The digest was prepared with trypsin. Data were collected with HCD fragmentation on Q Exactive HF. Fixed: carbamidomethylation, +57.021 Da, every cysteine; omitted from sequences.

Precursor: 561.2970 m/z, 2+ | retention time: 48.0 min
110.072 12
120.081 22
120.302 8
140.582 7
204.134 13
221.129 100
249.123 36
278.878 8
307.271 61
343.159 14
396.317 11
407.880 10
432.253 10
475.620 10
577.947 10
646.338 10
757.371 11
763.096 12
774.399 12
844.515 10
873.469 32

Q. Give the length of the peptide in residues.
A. 10 residues.

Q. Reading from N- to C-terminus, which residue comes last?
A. K = lysine.

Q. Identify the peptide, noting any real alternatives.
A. TFVQDVLDGK
Confidence in the match: confident, 99%
Runners-up: none found

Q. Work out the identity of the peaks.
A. 204.134 = y2 | 646.338 = y6 | 774.399 = y7 | 873.469 = y8 | 249.123 = b2 | 757.371 = y7-NH3 | 221.129 = a2 | 343.159 = internal VQD | 120.081 = imm. F

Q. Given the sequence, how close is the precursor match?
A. m/z (calc) = 561.2955; error = +2.7 ppm.